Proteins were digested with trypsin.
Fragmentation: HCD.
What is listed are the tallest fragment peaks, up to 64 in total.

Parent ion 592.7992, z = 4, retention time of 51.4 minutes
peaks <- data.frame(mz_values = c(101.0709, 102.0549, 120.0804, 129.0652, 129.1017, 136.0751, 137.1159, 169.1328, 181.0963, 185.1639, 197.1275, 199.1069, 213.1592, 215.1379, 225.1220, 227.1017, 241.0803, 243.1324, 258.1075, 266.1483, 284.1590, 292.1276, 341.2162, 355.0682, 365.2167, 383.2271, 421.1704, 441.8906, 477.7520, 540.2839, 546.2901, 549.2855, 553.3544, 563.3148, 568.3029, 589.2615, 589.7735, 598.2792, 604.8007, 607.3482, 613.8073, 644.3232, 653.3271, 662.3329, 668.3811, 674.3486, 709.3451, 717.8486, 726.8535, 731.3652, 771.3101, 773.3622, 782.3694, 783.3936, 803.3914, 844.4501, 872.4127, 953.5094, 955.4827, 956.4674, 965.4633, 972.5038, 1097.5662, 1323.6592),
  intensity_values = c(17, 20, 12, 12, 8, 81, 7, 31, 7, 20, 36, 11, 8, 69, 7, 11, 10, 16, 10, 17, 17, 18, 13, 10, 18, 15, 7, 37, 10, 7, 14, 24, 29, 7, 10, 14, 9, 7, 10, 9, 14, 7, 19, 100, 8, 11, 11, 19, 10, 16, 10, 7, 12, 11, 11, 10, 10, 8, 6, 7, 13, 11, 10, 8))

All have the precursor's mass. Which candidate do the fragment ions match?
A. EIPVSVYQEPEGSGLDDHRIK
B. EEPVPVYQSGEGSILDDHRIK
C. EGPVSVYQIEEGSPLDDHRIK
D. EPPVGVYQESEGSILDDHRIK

Answer: A
Matches among the b and y ions: 14 for A, 2 for B, 3 for C and 3 for D.

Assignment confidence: very strong, 99%
Assignments:
immonium Q	101.07
a1	102.05
y1-18	129.10
immonium Y	136.08
PV-28 internal	169.13
PV internal	197.13
EP-28 internal	199.11
a2	215.14
b2-18	225.12
EP internal	227.10
b2	243.13
QE internal	258.11
PVS-18 internal	266.15
PVS internal	284.16
YQ internal	292.13
PVSV internal	383.23
YQE internal	421.17
y12^3+	441.89
y10-18^2+	540.28
PVSVY internal	546.29
y10^2+	549.29
y4	553.35
y11-18^2+	604.80
y11^2+	613.81
y12-18^2+	653.33
y12^2+	662.33
y5	668.38
PVSVYQ internal	674.35
y19^3+	709.35
y13-18^2+	717.85
y13^2+	726.85
y14-17^2+	782.37
y15^2+	872.41
y8	953.51
y17^2+	965.46
y10	1097.57
y12	1323.66